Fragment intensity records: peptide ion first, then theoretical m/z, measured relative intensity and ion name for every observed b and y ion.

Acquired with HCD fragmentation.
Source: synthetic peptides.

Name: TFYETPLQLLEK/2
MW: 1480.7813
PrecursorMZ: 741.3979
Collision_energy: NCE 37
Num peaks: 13
147.113 260 y1
249.123 999 b2
276.155 210 y2
389.239 270 y3
412.187 130 b3
420.763 80 y7++
502.324 310 y4
630.382 170 y5
743.466 100 y6
840.519 649 y7
941.567 280 y8
1070.609 130 y9
1233.672 170 y10

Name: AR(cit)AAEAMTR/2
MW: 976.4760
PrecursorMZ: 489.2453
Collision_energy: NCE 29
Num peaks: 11
175.119 70 y1
229.130 170 b2
276.167 30 y2
300.167 70 b3
339.666 10 y6++
375.184 30 y7++
407.207 70 y3
478.244 210 y4
607.287 300 y5
678.324 390 y6
749.361 999 y7

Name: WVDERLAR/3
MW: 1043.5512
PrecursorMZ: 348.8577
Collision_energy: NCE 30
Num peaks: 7
175.119 140 y1
246.156 70 y2
258.174 90 y4++
322.696 999 y5++
359.240 90 y3
380.209 200 y6++
429.743 400 y7++

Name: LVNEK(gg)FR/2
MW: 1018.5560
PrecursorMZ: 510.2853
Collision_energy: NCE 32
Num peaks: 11
175.119 60 y1
213.160 150 b2
322.187 90 y2
327.203 20 b3
347.188 30 y4++
404.209 40 y5++
453.743 40 y6++
564.325 110 y3
693.368 150 y4
807.411 999 y5
906.479 220 y6

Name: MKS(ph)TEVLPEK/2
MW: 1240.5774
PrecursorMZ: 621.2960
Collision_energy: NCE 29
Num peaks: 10
147.113 220 y1
260.143 320 b2
276.155 60 y2
373.208 999 y3
486.292 230 y4
555.776 90 y9++
585.361 70 y5
815.451 120 y7
869.384 120 b7
982.449 210 y8